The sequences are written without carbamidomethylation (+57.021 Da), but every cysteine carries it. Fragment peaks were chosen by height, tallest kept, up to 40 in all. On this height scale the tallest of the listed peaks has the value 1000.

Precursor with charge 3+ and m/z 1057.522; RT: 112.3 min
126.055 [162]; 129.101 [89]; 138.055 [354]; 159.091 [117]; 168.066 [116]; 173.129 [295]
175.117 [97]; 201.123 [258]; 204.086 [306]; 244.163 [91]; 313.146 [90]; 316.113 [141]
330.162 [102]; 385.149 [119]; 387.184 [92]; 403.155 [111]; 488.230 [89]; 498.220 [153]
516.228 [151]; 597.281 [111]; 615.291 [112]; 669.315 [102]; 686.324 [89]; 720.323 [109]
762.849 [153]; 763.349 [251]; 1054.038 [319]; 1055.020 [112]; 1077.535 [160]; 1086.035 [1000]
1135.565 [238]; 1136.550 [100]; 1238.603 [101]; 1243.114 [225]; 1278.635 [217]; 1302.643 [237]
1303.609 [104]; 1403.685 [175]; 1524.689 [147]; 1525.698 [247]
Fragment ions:
129.10 y(1)-H2O
173.13 a(2)
201.12 b(2)
244.16 y(2)
316.11 internal EGE
330.16 b(3)
387.18 b(4)
488.23 a(5)
498.22 b(5)-H2O
516.23 b(5)
597.28 b(6)-H2O
615.29 b(6)
669.32 internal PNTLNE
686.32 b(7)
720.32 y(6)
1054.04 y(19)-CH4SO²⁺
1077.54 y(19)-NH3²⁺
1086.04 y(19)²⁺
1135.57 y(20)²⁺
1243.11 y(22)²⁺
1278.64 y(23)²⁺
1302.64 y(11)
1403.69 y(12)
Proposed peptide: SLEGEVASQVPNTLNEVTPEKLDM(ox)TNNPK, good, 90%
Chemical formula: C133H220N36O51S; Theoretical neutral mass: 3169.5449 Da; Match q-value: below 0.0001; From protein: Reticulon-3 (Rtn3, Q9ES97); Protein positions: 529-557; Organism: Mus musculus; Neutral mass: 3169.544 Da; Order taken from the database: S1-L2, S8-Q9, P11-V17, P19-D23, M24-N27, P28-K29

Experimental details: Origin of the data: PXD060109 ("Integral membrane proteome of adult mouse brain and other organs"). This sample is of Mus musculus origin. Peptides were produced with trypsin as the protease.